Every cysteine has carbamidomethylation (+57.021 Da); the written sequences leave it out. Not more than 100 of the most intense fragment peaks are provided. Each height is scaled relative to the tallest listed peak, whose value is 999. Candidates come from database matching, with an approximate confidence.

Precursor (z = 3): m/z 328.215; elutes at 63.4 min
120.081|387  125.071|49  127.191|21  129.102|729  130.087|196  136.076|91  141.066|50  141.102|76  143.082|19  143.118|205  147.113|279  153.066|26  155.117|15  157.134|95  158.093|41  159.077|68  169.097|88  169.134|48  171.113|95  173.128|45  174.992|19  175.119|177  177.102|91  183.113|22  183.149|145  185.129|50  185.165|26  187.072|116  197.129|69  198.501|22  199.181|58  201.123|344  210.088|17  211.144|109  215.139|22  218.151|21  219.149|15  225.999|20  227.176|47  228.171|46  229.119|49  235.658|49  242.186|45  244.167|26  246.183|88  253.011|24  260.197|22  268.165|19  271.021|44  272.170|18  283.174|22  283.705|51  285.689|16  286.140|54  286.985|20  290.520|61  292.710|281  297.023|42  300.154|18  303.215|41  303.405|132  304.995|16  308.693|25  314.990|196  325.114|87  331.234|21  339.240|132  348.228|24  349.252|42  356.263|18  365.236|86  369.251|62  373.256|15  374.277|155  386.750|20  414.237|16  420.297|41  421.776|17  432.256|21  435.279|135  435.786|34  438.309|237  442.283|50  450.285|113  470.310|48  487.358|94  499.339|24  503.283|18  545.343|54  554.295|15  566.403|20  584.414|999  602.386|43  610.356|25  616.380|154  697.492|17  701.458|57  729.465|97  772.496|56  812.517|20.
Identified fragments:
y1: 147.113
y2: 246.183
y3: 374.277
y4: 487.358
y5: 584.414
y5²⁺: 292.710
y6: 697.492
y6²⁺: 349.252
y7: 812.517
y8²⁺: 442.283
b2: 171.113
b3: 286.140
y1-H2O: 129.102
y1-NH3: 130.087
y2-H2O: 228.171
y3-H2O: 356.263
a2: 143.118
internal ADI: 300.154
internal PIK: 339.240
internal PIKV: 438.309
Proposed sequence: VADIPIKVK
Assignment confidence: 99%
Modified residues: none
Molecular formula: C46H83N11O12
Theoretical neutral mass: 981.6223 Da
Intensity explained: 44%
Observed mass: 981.623 Da
Stretches of unproven order: none
Likely also present: AAILALKER, 3+, precursor 328.88. Ions: b2 143.082, y1 175.119, b4 369.251, y3 432.256, y4 545.343, y5 616.380, y6 729.465

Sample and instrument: Proteins were cut into peptides with trypsin. MS/MS fragmentation: HCD.